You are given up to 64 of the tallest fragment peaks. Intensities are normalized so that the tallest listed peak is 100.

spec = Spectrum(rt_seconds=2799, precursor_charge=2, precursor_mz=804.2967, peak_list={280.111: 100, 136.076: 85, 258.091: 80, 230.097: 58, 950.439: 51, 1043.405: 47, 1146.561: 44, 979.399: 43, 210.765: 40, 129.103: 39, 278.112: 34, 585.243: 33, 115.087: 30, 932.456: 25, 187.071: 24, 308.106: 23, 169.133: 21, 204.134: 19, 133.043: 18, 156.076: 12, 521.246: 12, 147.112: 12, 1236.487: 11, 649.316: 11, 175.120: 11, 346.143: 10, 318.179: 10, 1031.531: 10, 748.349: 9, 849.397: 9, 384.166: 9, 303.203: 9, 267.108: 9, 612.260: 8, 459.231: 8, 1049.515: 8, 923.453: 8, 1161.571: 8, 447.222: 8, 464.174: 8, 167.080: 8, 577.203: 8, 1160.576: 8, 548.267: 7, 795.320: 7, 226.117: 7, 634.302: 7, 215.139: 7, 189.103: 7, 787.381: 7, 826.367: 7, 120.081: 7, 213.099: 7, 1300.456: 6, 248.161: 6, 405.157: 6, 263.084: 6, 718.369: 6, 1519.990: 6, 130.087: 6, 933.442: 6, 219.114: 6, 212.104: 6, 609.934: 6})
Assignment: C(cam)FPC(cam)PSGGC(cam)PQM(ox)GH
How sure: strong, 85%
Lower-ranked matches: something unlisted [very weak, 15%]
PTMs: carbamidomethylation on C1, carbamidomethylation on C4, carbamidomethylation on C9 and oxidation on M12; Formula: C64H94N20O21S4; Calculated mass: 1606.5785 Da; Matched intensity: 28%; Bond coverage: 6 of 13; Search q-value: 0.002; Measured neutral mass: 1606.579 Da; Termini: one end was not made by the enzyme; Order not shown by the fragments: C1-F2, P5-C9, P10-M12
Assigned peaks:
- F immonium, 120.081
- a(1), 133.043
- y(1), 156.076
- y(2), 213.099
- a(2), 280.111
- b(2), 308.106
- b(3), 405.157
- y(5)-CH4SO, 521.246
- y(5), 585.243
- y(8)-CH4SO, 795.320
- y(10)-CH4SO, 979.399
- y(10), 1043.405
- y(12)-CH4SO, 1236.487
- y(12), 1300.456

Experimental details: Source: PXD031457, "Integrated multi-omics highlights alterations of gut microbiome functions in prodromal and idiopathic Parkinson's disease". Recorded for this sample: organism: human gut metagenome; material: feces. The peptides come from proteins digested with trypsin. These spectra were measured on Q Exactive HF.